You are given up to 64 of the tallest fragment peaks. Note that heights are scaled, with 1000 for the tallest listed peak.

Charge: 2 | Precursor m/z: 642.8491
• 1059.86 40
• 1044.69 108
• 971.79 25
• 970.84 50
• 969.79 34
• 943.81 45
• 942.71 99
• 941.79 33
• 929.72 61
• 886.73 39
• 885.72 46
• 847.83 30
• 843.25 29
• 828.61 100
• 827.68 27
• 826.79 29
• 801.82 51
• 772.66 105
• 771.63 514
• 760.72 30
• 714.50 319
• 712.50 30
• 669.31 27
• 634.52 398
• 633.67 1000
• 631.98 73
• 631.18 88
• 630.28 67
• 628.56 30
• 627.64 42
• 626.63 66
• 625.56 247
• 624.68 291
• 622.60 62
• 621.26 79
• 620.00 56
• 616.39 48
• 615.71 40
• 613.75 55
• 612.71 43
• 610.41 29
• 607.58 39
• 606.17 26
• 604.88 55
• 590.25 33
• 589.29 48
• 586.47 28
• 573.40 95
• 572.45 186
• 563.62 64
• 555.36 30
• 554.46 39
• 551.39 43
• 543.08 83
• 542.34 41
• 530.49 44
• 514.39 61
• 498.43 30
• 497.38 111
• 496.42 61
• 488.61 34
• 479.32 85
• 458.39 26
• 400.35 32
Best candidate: LSAAGNPTPSITR (near certain)
Modified residues: none | Formula: C54H93N17O19 | Calculated monoisotopic mass: 1283.6834 Da | Mass error: +0.2 ppm | Matched intensity: 38% | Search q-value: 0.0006 | Measured neutral mass: 1283.684 Da | Order not shown by the fragments: L1-S2, P7-T8, P9-R13
Peak labels: y7 at 771.63; y8 at 885.72; y9 at 942.71; y11²⁺ at 543.08; b5 at 400.35; b6 at 514.39; b8 at 712.50; y4-H2O at 458.39; b6-H2O at 496.42; b6-NH3 at 497.38; prec-H2O²⁺ at 633.67; b6-NH3 13C at 498.43; y7 13C at 772.66; y9 13C at 943.81

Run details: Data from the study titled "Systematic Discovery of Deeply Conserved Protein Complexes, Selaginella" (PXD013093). The sample material stems from Selaginella moellendorffii. Sample conditions: run type: fraction series; material: green tissue; extract: native protein extract, size exclusion chromatography; fraction: SEC fraction 23. Digestion enzyme: trypsin. Tandem mass spectra were obtained on Orbitrap Fusion Lumos. Fragment masses are of low resolution, good to about 0.5 m/z.